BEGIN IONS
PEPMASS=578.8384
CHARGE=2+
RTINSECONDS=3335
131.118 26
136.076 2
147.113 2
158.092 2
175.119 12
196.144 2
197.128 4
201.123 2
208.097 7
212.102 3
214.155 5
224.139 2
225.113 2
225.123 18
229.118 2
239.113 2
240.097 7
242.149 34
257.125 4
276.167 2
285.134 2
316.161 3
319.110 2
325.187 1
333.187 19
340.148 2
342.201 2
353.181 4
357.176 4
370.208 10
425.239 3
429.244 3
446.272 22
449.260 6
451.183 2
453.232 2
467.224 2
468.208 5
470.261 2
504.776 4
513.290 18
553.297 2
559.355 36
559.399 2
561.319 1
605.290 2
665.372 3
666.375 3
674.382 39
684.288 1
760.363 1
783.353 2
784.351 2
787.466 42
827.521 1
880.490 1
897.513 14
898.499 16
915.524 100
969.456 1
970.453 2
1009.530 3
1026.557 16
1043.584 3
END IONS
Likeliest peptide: LQQLDILGTR
Probability: 99%
Modifications: none | Formula: C50H89N15O16 | Monoisotopic mass: 1155.6612 Da | Mass error: +0.9 ppm | Explained intensity: 80% | From protein: F-box/LRR-repeat protein 4 (Fbxl4, Q8BH70) | Protein positions: 561-570
Peak labels: 175.119 = y1, 276.167 = y2, 333.187 = y3, 446.272 = y4, 559.355 = y5, 674.382 = y6, 787.466 = y7, 915.524 = y8, 1043.584 = y9, 242.149 = b2, 370.208 = b3, 158.092 = y1-NH3, 316.161 = y3-NH3, 429.244 = y4-NH3, 897.513 = y8-H2O, 898.499 = y8-NH3, 449.260 = y8-H2O^2+, 1026.557 = y9-NH3, 513.290 = y9-H2O^2+, 224.139 = b2-H2O, 225.123 = b2-NH3, 353.181 = b3-NH3, 214.155 = a2, 201.123 = int(LD-CO), 229.118 = int(LD), 257.125 = int(QQ), 342.201 = int(LDI), 357.176 = int(QLD), 470.261 = int(QLDI)

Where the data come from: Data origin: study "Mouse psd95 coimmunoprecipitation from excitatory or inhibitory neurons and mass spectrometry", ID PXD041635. Biological source: Mus musculus. Sample conditions: genotype: PSD95-GFP knock-in, Cre in vGAT inhibitory neurons; neuron type: inhibitory; extract: GFP nanobody pull-down of PSD95 complexes. Proteolysis: trypsin. Mass spectrometer: LTQ. Fragmentation method: HCD.